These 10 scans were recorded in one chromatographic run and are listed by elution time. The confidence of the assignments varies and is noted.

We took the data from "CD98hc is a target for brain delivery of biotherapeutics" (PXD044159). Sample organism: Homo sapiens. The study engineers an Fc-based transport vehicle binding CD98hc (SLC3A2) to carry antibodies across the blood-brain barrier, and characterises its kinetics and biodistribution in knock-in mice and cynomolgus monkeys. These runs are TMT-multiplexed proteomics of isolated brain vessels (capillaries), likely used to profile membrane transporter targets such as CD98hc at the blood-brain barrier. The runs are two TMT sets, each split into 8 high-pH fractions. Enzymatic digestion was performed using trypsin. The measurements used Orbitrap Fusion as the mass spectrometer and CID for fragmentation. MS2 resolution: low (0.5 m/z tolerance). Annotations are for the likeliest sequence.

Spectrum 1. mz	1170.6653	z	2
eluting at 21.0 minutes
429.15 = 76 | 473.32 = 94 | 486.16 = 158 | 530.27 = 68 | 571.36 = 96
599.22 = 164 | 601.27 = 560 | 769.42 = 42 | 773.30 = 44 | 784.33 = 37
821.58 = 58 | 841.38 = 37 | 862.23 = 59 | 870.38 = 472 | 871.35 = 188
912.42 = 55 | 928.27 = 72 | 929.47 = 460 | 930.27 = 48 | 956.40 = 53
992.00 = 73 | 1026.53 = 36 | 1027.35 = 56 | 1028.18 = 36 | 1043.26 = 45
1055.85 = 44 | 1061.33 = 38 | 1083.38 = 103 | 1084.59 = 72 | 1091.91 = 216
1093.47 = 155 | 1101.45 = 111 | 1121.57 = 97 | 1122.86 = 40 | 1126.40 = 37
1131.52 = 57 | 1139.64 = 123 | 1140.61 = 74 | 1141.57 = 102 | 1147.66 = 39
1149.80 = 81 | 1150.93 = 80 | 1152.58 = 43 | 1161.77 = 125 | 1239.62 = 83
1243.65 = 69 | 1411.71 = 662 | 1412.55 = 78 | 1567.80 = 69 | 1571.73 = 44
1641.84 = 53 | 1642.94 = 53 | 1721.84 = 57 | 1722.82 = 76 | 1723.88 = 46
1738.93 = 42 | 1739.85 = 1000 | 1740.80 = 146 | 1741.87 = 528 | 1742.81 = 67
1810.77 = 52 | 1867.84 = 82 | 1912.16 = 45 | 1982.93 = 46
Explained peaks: 473.32: y2, 530.27: y3, 601.27: y4, 773.30: y6, 929.47: y7, 1101.45: y9, 1571.73: y11, 1741.87: y13, 956.40: y15^2, 1982.93: y16, 992.00: y16^2, 429.15: b3, 486.16: b4, 599.22: b5, 769.42: b7, 1239.62: b9, 1411.71: b11, 1567.80: b12, 784.33: b12^2, 1739.85: b14, 870.38: b14^2, 1810.77: b15, 1867.84: b16, 912.42: y7-17, 1026.53: y8-18, 1083.38: y9-18, 1721.84: b14-18, 1722.82: b14-17, 571.36: a5, 1161.77: parent-18^2, 1412.55: b11+i, 1740.80: b14+i, 1742.81: y13+i
Best candidate: [TMT6plex]-GAAGLP[Oxidation]GP[Oxidation]K[TMT6plex]GDRGDAGPK[TMT6plex]
How sure: 75%

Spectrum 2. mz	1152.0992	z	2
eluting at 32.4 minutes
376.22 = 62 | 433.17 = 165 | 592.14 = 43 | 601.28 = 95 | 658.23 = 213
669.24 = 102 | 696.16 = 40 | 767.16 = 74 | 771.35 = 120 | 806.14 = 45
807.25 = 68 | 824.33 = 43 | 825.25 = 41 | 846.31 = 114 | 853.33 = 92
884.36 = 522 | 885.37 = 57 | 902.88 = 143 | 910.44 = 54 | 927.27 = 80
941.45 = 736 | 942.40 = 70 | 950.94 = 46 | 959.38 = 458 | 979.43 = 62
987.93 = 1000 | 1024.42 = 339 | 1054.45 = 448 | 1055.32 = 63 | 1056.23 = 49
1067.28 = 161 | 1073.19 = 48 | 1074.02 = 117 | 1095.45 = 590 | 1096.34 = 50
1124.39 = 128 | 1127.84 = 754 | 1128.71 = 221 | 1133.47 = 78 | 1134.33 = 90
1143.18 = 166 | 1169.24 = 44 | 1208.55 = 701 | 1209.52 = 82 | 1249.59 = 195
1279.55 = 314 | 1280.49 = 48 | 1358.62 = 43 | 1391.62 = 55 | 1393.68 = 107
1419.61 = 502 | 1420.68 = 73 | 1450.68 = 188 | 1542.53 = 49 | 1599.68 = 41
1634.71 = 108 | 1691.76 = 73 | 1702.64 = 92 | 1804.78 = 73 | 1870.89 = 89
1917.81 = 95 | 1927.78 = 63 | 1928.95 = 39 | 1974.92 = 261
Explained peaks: 376.22: y1, 433.17: y2, 601.28: y4, 658.23: y5, 771.35: y6, 884.36: y7, 941.45: y8, 1054.45: y9, 1208.55: y11, 1279.55: y12, 1393.68: y13, 1450.68: y14, 1634.71: y16, 1691.76: y17, 846.31: y17^2, 1804.78: y18, 902.88: y18^2, 1917.81: y19, 959.38: y19^2, 1974.92: y20, 987.93: y20^2, 669.24: b5, 853.33: b7, 910.44: b8, 1024.42: b9, 1095.45: b10, 1249.59: b12, 1419.61: b14, 1702.64: b17, 1870.89: b19, 1927.78: b20, 1133.47: y10-18, 1124.39: a11, 1391.62: a14, 1143.18: parent-18^2, 885.37: y7+i, 942.40: y8+i, 1055.32: y9+i, 1096.34: b10+i, 1209.52: y11+i, 1280.49: y12+i, 1420.68: b14+i, 1928.95: b20+i
Best candidate: [TMT6plex]-VGP[Oxidation]P[Oxidation]GPSGNAGPP[Oxidation]GP[Oxidation]P[Oxidation]GPAGK[TMT6plex]
How sure: 90%
Mods: a TMT 6/10/11-plex tag on the N-terminus, oxidation on P3, oxidation on P4, oxidation on P13, oxidation on P15, oxidation on P16 and a TMT 6/10/11-plex tag on K21 | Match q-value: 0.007

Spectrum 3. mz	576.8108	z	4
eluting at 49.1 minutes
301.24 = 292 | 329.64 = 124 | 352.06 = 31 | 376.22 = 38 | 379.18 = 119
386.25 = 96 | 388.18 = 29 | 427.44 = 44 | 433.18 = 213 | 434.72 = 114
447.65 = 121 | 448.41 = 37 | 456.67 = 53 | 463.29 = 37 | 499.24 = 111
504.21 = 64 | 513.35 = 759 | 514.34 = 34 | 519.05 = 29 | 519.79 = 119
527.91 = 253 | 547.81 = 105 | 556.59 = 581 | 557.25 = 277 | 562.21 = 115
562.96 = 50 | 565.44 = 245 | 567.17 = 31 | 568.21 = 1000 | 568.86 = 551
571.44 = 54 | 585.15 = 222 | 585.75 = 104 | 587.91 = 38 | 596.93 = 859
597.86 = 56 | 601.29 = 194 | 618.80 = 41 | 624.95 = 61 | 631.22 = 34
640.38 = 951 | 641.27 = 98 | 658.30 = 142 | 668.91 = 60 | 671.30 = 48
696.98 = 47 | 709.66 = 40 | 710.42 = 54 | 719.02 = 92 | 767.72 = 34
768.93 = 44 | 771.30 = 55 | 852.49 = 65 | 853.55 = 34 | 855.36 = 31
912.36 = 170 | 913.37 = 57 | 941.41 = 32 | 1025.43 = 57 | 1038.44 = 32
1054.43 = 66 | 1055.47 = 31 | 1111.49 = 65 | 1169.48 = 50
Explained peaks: 376.22: y1, 433.18: y2, 504.21: y3, 601.29: y4, 301.24: y4^2, 658.30: y5, 329.64: y5^2, 771.30: y6, 386.25: y6^2, 434.72: y7^2, 463.29: y8^2, 1038.44: y9, 519.79: y9^2, 568.21: y10^2, 596.93: y11^2, 640.38: y12^2, 696.98: y13^2, 768.93: y15^2, 388.18: b2, 671.30: b5, 855.36: b7, 912.36: b8, 1025.43: b9, 513.35: b9^2, 556.59: b10^2, 1169.48: b11, 585.15: b11^2, 719.02: b14^2, 852.49: b17^2, 547.81: b10-18^2, 913.37: b8+i
Best candidate: [TMT6plex]-TGP[Oxidation]P[Oxidation]GPSGISGPP[Oxidation]GPP[Oxidation]GPAGK[TMT6plex]
How sure: 60%
Other contenders: [TMT6plex]-TGPP[Oxidation]GP[Oxidation]SGISGPP[Oxidation]GPP[Oxidation]GPAGK[TMT6plex] (10%)
Positional isomers that this scan does not fully resolve.

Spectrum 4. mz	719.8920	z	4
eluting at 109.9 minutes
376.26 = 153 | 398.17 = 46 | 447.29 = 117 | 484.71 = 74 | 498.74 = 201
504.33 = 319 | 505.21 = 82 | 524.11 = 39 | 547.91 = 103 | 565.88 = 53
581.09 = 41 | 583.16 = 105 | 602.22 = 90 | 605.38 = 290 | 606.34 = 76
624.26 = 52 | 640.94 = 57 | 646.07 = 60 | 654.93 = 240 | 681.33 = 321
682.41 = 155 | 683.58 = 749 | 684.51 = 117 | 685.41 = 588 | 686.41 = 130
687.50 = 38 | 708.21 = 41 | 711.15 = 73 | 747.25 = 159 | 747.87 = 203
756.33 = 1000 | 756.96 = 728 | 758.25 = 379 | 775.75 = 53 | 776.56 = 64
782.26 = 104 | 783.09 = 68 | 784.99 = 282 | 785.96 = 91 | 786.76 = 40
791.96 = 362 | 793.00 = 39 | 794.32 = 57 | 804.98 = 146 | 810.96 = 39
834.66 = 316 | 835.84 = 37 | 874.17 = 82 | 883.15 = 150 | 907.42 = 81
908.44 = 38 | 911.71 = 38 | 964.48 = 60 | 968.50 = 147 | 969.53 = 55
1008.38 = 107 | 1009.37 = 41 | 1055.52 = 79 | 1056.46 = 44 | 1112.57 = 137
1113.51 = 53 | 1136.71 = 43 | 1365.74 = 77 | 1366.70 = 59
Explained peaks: 376.26: y1, 447.29: y2, 504.33: y3, 605.38: y4, 565.88: y10^2, 756.33: y14^2, 784.99: y15^2, 834.66: y16^2, 883.15: y17^2, 911.71: y18^2, 685.41: b5, 968.50: b8, 1055.52: b9, 1112.57: b10, 654.93: b12^2, 1365.74: b13, 683.58: b13^2, 1136.71: b23^2, 398.17: b2-18, 747.87: y14-17^2 or y14-18^2, 874.17: b17^2 or y17-18^2, 505.21: y3+i, 606.34: y4+i, 686.41: b5+i, 969.53: b8+i, 1056.46: b9+i, 1113.51: b10+i, 1366.70: b13+i
Best candidate: [TMT6plex]-GEVGLP[Oxidation]GLSGPVGPP[Oxidation]GNP[Oxidation]GANGLTGAK[TMT6plex]
How sure: 65%

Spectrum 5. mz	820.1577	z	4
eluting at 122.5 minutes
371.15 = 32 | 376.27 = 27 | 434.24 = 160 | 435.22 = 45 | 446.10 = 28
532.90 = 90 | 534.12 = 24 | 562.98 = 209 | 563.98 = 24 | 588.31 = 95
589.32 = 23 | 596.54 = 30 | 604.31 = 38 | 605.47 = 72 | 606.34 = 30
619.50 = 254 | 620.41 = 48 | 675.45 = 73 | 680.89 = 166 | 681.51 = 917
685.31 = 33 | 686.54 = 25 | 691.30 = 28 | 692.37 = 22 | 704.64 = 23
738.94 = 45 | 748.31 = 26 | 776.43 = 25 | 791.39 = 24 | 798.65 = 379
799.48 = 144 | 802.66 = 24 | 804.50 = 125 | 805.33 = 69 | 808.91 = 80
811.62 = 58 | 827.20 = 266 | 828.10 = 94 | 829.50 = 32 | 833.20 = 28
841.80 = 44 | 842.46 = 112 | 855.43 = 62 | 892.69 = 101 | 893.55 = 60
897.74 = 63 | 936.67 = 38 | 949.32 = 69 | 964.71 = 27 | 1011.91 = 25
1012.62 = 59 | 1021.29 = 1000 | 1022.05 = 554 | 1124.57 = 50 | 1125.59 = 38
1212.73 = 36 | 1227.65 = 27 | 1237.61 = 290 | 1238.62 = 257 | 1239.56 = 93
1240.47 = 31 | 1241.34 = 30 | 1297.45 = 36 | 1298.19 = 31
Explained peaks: 829.50: y7, 1227.65: y11, 798.65: y15^2, 532.90: y15^3, 827.20: y16^2, 892.69: y17^2, 964.71: y19^2, 1021.29: y20^2, 434.24: b2, 588.31: b4, 685.31: b5, 855.43: b7, 1124.57: b10, 562.98: b10^2, 1237.61: b11, 619.50: b11^2, 804.50: b15-18^2, 435.22: b2+i, 589.32: b4+i, 1125.59: b10+i, 1238.62: b11+i
Best candidate: [TMT6plex]-GFPGPP[Oxidation]GPDGLP[Oxidation]GSMGPP[Oxidation]GTPSVDHGFLVTR
How sure: 55%
Other contenders: [TMT6plex]-GFP[Oxidation]GPPGPDGLP[Oxidation]GSMGPP[Oxidation]GTPSVDHGFLVTR (10%)
Positional isomers that this scan does not fully resolve.

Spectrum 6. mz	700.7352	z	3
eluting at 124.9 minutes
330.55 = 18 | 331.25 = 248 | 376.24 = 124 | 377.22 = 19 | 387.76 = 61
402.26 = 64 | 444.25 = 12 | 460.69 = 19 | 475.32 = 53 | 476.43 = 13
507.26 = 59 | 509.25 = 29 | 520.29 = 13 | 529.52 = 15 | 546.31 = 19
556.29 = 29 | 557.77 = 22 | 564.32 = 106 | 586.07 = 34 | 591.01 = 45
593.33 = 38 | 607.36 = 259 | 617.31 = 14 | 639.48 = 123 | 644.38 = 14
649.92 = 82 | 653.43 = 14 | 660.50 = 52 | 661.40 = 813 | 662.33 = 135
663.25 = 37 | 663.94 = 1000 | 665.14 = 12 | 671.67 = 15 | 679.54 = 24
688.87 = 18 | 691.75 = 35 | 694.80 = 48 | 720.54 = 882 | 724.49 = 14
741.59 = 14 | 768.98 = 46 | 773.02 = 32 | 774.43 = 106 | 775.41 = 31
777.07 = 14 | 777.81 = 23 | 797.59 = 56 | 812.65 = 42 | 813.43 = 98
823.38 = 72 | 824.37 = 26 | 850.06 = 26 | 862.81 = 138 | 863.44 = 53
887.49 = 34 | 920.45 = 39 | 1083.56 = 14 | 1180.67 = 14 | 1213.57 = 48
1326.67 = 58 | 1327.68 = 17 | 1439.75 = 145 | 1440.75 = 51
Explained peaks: 376.24: y1, 507.26: y2, 564.32: y3, 661.40: y4, 331.25: y4^2, 774.43: y5, 387.76: y5^2, 887.49: y6, 1180.67: y9, 591.01: y9^2, 639.48: y10^2, 773.02: y13^2, 850.06: y15^2, 402.26: b2, 556.29: b4, 823.38: b7, 920.45: b8, 509.25: b9^2, 557.77: b10^2, 1213.57: b11, 607.36: b11^2, 1326.67: b12, 663.94: b12^2, 1439.75: b13, 720.54: b13^2, 768.98: b14^2, 797.59: b15^2, 862.81: b16^2, 694.80: parent-18^3, 377.22: y1+i, 662.33: y4+i, 775.41: y5+i, 824.37: b7+i, 1327.68: b12+i, 1440.75: b13+i
Best candidate: [TMT6plex]-GDPGPP[Oxidation]GPPPVILPGMK[TMT6plex]
How sure: 75%

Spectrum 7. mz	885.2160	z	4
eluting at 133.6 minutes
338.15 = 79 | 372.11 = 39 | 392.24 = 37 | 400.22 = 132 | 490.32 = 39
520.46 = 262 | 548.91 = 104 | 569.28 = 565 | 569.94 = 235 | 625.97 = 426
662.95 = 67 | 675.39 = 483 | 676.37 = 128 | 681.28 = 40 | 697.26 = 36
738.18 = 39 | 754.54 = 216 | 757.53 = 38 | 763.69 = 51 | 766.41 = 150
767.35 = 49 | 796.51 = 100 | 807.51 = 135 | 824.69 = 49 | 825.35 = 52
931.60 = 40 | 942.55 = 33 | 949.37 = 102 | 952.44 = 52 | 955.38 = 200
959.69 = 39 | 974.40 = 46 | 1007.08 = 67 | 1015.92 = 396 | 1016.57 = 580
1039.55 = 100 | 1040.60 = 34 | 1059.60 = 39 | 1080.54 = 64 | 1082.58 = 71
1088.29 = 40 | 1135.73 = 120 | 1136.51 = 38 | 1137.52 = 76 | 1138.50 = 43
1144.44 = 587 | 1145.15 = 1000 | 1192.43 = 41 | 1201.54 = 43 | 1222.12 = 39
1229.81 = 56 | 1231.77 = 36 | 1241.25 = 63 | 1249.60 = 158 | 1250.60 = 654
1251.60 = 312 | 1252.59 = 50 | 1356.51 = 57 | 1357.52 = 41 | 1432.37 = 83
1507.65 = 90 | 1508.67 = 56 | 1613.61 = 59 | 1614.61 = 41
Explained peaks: 942.55: y7, 1039.55: y8, 520.46: y8^2, 548.91: y9^2, 662.95: y11^2, 796.51: y14^2, 959.69: y18^2, 1015.92: y19^2, 1059.60: y20^2, 1144.44: y22^2, 1201.54: y23^2, 1229.81: y24^2, 400.22: b2, 766.41: b6, 952.44: b8, 1080.54: b9, 1137.52: b10, 569.28: b10^2, 1250.60: b11, 625.97: b11^2, 1507.65: b14, 1007.08: y19-18^2, 1135.73: y22-18^2, 372.11: a2, 754.54: b14^2 or y5-18, 767.35: b6+i, 1040.60: y8+i, 1138.50: b10+i, 1251.60: b11+i, 1508.67: b14+i
Best candidate: [TMT6plex]-GIP[Oxidation]GPVGEQGLP[Oxidation]GSP[Oxidation]GPDGP[Oxidation]PGPMGPP[Oxidation]GLP[Oxidation]GLK[TMT6plex]
How sure: 55%
Other contenders: [TMT6plex]-GIP[Oxidation]GPVGEQGLP[Oxidation]GSP[Oxidation]GPDGPP[Oxidation]GPMGP[Oxidation]P[Oxidation]GLPGLK[TMT6plex] (15%)
Positional isomers that this scan does not fully resolve.

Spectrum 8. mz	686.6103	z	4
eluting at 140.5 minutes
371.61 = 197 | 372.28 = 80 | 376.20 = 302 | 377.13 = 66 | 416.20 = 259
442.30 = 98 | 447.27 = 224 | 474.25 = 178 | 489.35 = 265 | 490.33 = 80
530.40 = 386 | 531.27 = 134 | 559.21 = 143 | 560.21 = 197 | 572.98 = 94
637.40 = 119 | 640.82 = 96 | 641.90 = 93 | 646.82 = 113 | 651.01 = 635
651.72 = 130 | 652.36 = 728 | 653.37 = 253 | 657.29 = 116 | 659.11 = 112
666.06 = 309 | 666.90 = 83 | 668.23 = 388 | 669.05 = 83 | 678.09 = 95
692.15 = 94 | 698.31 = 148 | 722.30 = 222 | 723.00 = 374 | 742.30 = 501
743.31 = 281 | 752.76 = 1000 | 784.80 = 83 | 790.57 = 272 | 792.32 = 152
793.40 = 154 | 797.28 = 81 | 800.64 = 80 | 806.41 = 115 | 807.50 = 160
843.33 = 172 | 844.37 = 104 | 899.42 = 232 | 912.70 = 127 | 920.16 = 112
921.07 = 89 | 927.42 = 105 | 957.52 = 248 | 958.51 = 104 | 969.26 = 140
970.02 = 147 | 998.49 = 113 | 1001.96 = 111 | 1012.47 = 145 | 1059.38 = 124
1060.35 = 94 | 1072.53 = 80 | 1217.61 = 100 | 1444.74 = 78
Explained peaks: 742.30: y7, 1059.38: y10, 530.40: y10^2, 651.01: y13^2, 800.64: y16^2, 442.30: b2, 652.36: b4, 806.41: b6, 666.06: b12^2, 722.30: b13^2, 843.33: b16^2, 899.42: b17^2, 1001.96: b19^2, 790.57: b15-18^2, 653.37: b4+i, 743.31: y7+i, 1060.35: y10+i
Best candidate: [TMT6plex]-IVPLPGPP[Oxidation]GAEGLPGSP[Oxidation]GFP[Oxidation]GPQGDR
How sure: 30%

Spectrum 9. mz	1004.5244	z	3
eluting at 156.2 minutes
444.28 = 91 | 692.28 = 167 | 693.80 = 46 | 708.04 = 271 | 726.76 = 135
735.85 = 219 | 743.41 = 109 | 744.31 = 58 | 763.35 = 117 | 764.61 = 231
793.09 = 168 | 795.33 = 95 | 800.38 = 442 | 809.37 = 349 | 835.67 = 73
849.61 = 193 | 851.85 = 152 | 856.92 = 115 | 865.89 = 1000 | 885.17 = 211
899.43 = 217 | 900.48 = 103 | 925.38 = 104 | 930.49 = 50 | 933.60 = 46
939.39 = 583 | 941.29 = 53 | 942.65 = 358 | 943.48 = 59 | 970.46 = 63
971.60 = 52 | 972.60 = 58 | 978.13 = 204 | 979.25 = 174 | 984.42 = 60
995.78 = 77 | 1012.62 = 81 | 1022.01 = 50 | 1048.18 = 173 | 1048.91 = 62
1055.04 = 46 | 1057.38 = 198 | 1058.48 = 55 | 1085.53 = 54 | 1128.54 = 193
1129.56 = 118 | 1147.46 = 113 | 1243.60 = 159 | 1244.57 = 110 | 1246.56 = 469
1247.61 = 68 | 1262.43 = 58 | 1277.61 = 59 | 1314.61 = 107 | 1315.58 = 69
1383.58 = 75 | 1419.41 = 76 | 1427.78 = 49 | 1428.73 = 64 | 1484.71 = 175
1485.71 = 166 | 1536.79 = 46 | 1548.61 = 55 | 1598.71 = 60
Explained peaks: 899.43: y8, 970.46: y9, 1128.54: y11, 1243.60: y12, 1314.61: y13, 1427.78: y14, 1484.71: y15, 1055.04: y21^2, 856.92: y25^3, 444.28: b2, 1277.61: b10, 708.04: b11^2, 764.61: b12^2, 793.09: b13^2, 849.61: b14^2, 885.17: b15^2, 942.65: b16^2, 978.13: b17^2, 1022.01: b18^2, 1419.41: b26^2, 933.60: b16-18^2, 1012.62: b18-18^2, 1048.18: b19-18^2, 1057.38: y10 or b19^2, 900.48: y8+i, 1129.56: y11+i, 1244.57: y12+i, 1315.58: y13+i, 1485.71: y15+i
Best candidate: [TMT6plex]-TLSELMSQTGHLGLAN[Deamidated]ASAPSGEQLLR
How sure: 98%
Mods: a TMT 6/10/11-plex tag on the N-terminus and deamidation on N16 | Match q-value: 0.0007

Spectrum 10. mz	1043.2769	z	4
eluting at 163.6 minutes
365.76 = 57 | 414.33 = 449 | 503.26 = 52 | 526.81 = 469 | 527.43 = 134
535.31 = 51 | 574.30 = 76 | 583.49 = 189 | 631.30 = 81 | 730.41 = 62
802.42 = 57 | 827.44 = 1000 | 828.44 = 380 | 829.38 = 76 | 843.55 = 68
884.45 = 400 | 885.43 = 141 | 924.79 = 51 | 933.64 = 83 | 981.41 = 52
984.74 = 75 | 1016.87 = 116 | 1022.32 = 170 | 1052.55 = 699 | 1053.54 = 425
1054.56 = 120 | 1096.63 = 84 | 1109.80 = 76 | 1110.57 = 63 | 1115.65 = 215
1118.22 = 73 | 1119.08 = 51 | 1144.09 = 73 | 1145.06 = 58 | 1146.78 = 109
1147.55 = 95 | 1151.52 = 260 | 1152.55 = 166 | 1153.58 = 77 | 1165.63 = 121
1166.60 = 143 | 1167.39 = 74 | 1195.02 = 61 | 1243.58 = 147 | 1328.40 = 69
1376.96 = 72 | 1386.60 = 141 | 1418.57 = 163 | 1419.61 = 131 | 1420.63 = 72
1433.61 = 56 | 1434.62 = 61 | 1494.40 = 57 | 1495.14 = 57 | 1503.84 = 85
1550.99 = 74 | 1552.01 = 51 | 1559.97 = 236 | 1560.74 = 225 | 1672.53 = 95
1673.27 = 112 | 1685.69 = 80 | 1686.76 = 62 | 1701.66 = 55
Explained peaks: 730.41: y4, 365.76: y4^2, 1052.55: y7, 526.81: y7^2, 1165.63: y8, 583.49: y8^2, 933.64: y14^2, 1243.58: y21^2, 1328.40: y23^2, 503.26: b3, 574.30: b4, 631.30: b5, 884.45: b8, 981.41: b9, 1151.52: b11, 1418.57: b14, 1685.69: b17, 1386.60: b28^2, 1559.97: b31^2, 1144.09: b24-18^2, 1494.40: b30-18^2, 414.33: y5^2 or b7^2, 827.44: y5 or b7, 1672.53: y31^2 or b33^2, 885.43: b8+i, 1053.54: y7+i, 1152.55: b11+i, 1419.61: b14+i, 1686.76: b17+i
Best candidate: [TMT6plex]-TGDAGPVGPP[Oxidation]GPP[Oxidation]GPP[Oxidation]GPP[Oxidation]GPPSAGFDFSFLPQPPQEK[TMT6plex]
How sure: 35%